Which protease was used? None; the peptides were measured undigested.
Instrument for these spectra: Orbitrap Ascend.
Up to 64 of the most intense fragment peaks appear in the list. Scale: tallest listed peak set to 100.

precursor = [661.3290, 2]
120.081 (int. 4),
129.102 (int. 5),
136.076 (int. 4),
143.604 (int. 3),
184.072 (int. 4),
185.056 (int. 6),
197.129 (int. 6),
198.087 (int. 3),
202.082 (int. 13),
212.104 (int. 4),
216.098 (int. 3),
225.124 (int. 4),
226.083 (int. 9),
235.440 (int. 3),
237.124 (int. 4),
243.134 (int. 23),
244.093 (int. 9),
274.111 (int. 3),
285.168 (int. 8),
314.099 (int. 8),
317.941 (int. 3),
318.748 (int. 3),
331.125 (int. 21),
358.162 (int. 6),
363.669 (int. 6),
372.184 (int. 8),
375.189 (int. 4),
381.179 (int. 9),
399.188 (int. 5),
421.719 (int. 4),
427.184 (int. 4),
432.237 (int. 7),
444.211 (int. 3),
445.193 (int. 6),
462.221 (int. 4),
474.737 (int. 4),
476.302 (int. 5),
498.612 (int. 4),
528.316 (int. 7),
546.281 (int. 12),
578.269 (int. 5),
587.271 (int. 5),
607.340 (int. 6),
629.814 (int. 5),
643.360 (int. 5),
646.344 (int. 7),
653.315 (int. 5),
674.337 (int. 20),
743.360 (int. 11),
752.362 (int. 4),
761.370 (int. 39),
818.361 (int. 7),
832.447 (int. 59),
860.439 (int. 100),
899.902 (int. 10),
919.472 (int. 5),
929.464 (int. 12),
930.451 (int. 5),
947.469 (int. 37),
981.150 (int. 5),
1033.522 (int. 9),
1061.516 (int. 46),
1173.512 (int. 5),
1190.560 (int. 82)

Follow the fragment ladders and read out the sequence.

The neutral mass is 1320.643 Da for the 2+ precursor at m/z 661.3290.

Reading the b ions from the N-terminus, with a proton (1.007) as the start:
b2 285.168: +284.161 = a gap that may be Q + R (this step gives no order)
b3 432.237: +147.069 = F
b4 546.281: +114.044 = N
b5 674.337: +128.056 = Q
b6 761.370: +87.033 = S
b7 860.439: +99.069 = V
b8 947.469: +87.030 = S
b9 1061.516: +114.047 = N
b10 1190.560: +129.044 = E
Taking water and the last b ion from MH+ leaves 113.08 = L/I

Partial sequence: [gap 284.161]FNQSVSNEL. I and L are not distinguished.

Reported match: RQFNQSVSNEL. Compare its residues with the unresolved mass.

The gap of 284.161 is RQ, calculated 284.160.
Its calculated mass is 1320.642 Da, and the precursor gives 1320.643.

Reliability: very strong, 99%
Peak annotations:
860.439	b7
1190.560	b10
832.447	a7
1061.516	b9
761.370	b6
947.469	b8
243.134	y2-H2O
331.125	int. SNE
674.337	b5
202.082	int. SN
929.464	b8-H2O
546.281	b4
743.360	b6-H2O
244.093	int. NE
1033.522	a9
226.083	int. NE-H2O
372.184	b6-H2O++
285.168	b2
646.344	a5
432.237	b3
445.193	y4-NH3
358.162	y3-NH3
587.271	b10-NH3++
930.451	b8-NH3
919.472	a8
421.719	b7-H2O++
462.221	y4
120.081	immonium F
375.189	y3
184.072	int. SN-H2O
444.211	y4-H2O
216.098	int. QS
198.087	int. QS-H2O